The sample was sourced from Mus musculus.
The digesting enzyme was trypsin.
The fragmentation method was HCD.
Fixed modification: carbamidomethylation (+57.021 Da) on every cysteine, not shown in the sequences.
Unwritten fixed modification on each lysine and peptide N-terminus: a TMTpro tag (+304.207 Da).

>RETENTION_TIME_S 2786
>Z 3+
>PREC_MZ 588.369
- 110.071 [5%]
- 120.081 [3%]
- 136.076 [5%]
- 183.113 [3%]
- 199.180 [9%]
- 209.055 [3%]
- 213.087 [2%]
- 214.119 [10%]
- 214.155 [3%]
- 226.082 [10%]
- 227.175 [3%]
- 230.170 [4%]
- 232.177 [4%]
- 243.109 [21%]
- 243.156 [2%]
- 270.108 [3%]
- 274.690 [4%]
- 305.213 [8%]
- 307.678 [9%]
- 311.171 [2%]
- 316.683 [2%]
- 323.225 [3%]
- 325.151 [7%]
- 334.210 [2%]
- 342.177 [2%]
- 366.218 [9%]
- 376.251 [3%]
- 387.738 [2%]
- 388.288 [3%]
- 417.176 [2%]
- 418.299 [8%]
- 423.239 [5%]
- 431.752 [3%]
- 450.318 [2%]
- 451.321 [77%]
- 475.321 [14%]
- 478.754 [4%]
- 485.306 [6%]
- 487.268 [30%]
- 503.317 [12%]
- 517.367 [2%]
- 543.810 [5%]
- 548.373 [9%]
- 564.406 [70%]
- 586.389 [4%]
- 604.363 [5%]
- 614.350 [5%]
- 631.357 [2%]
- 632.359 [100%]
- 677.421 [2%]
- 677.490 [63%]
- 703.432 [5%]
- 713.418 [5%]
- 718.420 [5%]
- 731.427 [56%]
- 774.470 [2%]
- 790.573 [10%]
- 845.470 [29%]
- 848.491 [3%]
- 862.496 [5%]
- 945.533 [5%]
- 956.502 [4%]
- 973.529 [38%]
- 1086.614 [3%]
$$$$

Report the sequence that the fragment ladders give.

The 3+ precursor ion, m/z 588.369, has neutral mass 1762.085 Da.

y ladder as read from the C-terminus, with water plus a proton (19.018) as the base:
y1 451.321: +432.303 = K(+304.21)
y2 564.406: +113.085 = L/I
y3 677.490: +113.084 = L/I
y4 790.573: +113.083 = L/I
From the last y ion up to MH+: 972.52 = an unresolved gap

b series, read from the N-terminus, beginning at a proton (1.007):
b2 503.317: +502.310 = a gap (could be P + T, after taking off the terminal +304.21, in either order)
b3 632.359: +129.042 = E
b4 731.427: +99.068 = V
b5 845.470: +114.043 = N
b6 973.529: +128.059 = Q
b7 1086.614: +113.085 = L/I
Step from the final b ion to the whole peptide (MH+ - H2O): 658.47 = an unresolved gap

Combined: {502.310}EVNQLLLK. These steps give only the mass of each gap. Leu and Ile weigh the same, so both are written L.

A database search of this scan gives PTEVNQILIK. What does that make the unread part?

502.310 = (tmtpro)-PT (calculated 502.308)
Its calculated mass is 1762.085 Da, and the precursor gives 1762.085.

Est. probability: 99%
Ions assigned:
| m/z | ion |
|---|---|
| 451.321 | y1 |
| 564.406 | y2 |
| 677.490 | y3 |
| 790.573 | y4 |
| 503.317 | b2 |
| 632.359 | b3 |
| 731.427 | b4 |
| 845.470 | b5 |
| 973.529 | b6 |
| 1086.614 | b7 |
| 485.306 | b2-H2O |
| 614.350 | b3-H2O |
| 713.418 | b4-H2O |
| 956.502 | b6-NH3 |
| 475.321 | a2 |
| 604.363 | a3 |
| 703.432 | a4 |
| 945.533 | a6 |
| 199.180 | int IL-CO |
| 214.119 | int VN |
| 227.175 | int IL |
| 243.109 | int NQ |
| 342.177 | int VNQ |
| 305.213 | whole tag |